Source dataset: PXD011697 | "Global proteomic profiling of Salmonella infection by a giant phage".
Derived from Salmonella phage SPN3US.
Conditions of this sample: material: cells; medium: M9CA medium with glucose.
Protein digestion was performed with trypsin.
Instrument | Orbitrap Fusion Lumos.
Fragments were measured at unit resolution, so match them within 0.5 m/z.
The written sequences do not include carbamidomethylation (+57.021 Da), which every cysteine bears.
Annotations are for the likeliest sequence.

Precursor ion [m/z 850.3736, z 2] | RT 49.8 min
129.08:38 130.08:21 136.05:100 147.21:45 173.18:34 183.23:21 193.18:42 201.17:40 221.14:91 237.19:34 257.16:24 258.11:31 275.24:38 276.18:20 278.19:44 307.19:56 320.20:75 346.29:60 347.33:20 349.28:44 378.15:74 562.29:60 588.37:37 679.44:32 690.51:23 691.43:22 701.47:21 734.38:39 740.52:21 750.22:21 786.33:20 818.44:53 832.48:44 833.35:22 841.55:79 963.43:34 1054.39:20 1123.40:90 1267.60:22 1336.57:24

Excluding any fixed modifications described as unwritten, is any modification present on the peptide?
Negative.

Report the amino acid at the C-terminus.
It is lysine (K).

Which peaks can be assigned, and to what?
147.21 y(1)
307.19 y(2)
378.15 y(3)
562.29 y(5)
734.38 y(7)
963.43 y(9)
1123.40 y(10)
1336.57 y(13)
750.22 y(14)^2
201.17 b(2)
129.08 y(1)-H2O
183.23 b(2)-H2O
173.18 a(2)
841.55 precursor-H2O^2
136.05 imm(Y)

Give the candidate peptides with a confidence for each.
{"VTYGGVCDNGDALACK": "99%"}

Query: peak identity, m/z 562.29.
m/z: 562.29 | Ion: y(5) | Description: the last 5 residues (ALACK), charge 1+